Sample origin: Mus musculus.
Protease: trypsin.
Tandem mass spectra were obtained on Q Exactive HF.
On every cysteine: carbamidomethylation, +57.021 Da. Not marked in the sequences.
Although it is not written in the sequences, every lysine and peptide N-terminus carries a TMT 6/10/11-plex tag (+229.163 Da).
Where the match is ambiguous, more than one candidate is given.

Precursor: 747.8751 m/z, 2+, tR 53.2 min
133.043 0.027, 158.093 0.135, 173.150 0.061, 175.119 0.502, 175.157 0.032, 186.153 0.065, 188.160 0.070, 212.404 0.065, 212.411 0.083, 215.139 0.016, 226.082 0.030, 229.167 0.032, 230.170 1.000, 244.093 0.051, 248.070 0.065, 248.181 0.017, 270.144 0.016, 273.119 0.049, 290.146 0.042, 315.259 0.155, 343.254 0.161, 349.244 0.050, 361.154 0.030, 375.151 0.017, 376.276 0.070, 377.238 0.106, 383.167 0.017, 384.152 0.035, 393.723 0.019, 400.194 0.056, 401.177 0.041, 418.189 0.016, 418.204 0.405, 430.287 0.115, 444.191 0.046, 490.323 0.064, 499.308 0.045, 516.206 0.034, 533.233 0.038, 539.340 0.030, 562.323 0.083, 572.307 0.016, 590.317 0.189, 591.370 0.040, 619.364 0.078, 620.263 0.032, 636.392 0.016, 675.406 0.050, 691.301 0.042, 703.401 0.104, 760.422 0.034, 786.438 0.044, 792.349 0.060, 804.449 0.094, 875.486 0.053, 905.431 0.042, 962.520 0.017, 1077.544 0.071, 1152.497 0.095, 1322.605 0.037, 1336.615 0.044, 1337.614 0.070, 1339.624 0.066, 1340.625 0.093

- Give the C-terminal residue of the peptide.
  Arginine, R.

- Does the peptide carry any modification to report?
  Negative.

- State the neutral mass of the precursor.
  Computed: 1493.736 Da. Method: (m/z − 1.00728) × 2.

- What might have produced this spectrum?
  LSCLTASDQDR
P(correct): 0.99
Lower-ranked matches: nothing close

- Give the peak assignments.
  - Imm-C(cam), 133.043
- y1-NH3, 158.093
- y1, 175.119
- int. LT, 215.139
- intact tag, 230.170
- int. DQ, 244.093
- int. SC, 248.070
- y2-NH3, 273.119
- y2, 290.146
- a1, 315.259
- b1, 343.254
- int. SCL, 361.154
- int. TASD, 375.151
- y3-H2O, 400.194
- y3-NH3, 401.177
- y3, 418.204
- b2, 430.287
- y4-NH3, 516.206
- y4, 533.233
- a3, 562.323
- b3-H2O, 572.307
- b3, 590.317
- y5, 620.263
- a4, 675.406
- y6, 691.301
- b4, 703.401
- b5-H2O, 786.438
- y7, 792.349
- b5, 804.449
- b6, 875.486
- y8, 905.431
- b7, 962.520
- b8, 1077.544
- y10, 1152.497